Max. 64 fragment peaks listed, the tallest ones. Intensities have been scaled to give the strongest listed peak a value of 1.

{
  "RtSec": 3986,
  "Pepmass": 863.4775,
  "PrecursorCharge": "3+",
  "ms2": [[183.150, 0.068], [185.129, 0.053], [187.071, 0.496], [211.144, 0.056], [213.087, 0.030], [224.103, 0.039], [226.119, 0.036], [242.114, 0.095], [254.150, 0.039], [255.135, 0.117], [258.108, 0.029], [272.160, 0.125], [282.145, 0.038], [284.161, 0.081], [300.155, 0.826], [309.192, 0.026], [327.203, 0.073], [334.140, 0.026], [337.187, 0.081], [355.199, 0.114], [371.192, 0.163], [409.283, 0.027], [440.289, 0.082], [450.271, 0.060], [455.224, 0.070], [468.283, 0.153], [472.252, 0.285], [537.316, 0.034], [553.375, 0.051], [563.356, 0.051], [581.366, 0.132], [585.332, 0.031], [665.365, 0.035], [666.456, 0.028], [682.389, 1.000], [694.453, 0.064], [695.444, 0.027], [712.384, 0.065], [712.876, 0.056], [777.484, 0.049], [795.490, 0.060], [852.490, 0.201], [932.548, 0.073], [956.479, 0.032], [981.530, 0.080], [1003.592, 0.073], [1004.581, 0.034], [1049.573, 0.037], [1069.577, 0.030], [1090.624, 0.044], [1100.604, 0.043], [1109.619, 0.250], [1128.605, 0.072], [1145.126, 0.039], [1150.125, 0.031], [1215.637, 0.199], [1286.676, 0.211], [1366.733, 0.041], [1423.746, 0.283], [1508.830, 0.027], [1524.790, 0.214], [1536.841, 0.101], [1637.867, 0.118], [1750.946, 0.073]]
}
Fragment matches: y4+ at 472.252; y5+ at 585.332; y6+ at 682.389; y8+ at 852.490; y9+ at 981.530; y10+ at 1128.605; y11+ at 1215.637; y12+ at 1286.676; y13+ at 1423.746; y14+ at 1524.790; y15+ at 1637.867; y16+ at 1750.946; y21++ at 1109.619; y22++ at 1145.126; b2+ at 187.071; b3+ at 300.155; b4+ at 371.192; y4-NH3+ at 455.224; y5-H2O++ at 284.161; y6-NH3+ at 665.365; y21-H2O++ at 1100.604; b3-H2O+ at 282.145; a3+ at 272.160; internal-IP-CO at 183.150; internal-AL at 185.129; internal-IP at 211.144; internal-PGS-H2O at 224.103; internal-APG at 226.119; internal-PGS at 242.114; internal-FEG at 334.140; internal-PGSL at 355.199; internal-PGSLL at 468.283; internal-PGSLLL at 581.366
Call: DALAPGSLLLLTHASFEGIPLPAER [very high]
Theoretical neutral mass: 2587.4010 Da
Explained intensity: 78%
Bond coverage: 15 of 24
Order not shown by the fragments: D1-A2, P5-L9, G18-I19, P22-R25

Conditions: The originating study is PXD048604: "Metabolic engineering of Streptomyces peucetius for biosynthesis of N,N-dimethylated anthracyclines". Organism(s): Streptomyces peucetius subsp. caesius. Digestion: trypsin. These are HCD spectra acquired on Q Exactive HF.